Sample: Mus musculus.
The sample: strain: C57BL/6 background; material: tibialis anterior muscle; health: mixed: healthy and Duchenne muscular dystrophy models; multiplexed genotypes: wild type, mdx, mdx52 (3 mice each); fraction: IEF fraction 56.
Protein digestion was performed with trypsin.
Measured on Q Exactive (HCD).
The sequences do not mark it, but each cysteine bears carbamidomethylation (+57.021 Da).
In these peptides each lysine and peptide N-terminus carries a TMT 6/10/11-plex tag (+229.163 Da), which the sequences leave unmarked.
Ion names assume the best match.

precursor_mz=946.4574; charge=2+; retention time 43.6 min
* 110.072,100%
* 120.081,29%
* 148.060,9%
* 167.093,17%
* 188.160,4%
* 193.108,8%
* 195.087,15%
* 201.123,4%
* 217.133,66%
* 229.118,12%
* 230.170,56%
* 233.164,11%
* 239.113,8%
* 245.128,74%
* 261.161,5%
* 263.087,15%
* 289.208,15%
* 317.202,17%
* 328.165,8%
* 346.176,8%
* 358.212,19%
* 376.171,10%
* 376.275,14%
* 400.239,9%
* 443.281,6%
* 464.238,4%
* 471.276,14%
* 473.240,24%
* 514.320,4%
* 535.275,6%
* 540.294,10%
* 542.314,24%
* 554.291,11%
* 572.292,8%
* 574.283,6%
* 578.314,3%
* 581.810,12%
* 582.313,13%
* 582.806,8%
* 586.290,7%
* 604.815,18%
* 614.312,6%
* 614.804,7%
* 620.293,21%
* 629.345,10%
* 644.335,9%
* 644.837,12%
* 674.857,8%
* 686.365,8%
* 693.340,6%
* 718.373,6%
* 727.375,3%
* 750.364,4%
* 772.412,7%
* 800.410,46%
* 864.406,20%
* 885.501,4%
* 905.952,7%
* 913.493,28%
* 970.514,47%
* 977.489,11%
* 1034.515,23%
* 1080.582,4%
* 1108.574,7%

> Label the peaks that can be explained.
148.060 = y1; 263.087 = y2; 376.171 = y3; 620.293 = y5; 317.202 = b1; 464.238 = b2; 535.275 = b3; 693.340 = b5; 750.364 = b6; 864.406 = b7; 977.489 = b8; 1034.515 = b9; 586.290 = b10(2+); 400.239 = b2-64; 471.276 = b3-64; 542.314 = b4-64; 629.345 = b5-64; 686.365 = b6-64; 800.410 = b7-64; 913.493 = b8-64; 970.514 = b9-64; 289.208 = a1; 328.165 = int. TPF-18; 346.176 = int. TPF; 358.212 = int. PFL; 473.240 = int. PFLD; 110.072 = imm(H); 120.081 = imm(F); 230.170 = intact tag

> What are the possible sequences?
SM[Oxidation]AASGNLGHTPFLDE
Confidence: firm, 99%

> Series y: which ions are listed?
y1, y2, y3 and y5.

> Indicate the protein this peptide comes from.
Cytochrome b-c1 complex subunit 2, mitochondrial (Uqcrc2, Q9DB77), residues 437 to 452.

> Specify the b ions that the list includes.
b1, b2, b3, b5, b6, b7, b8, b9 and b10.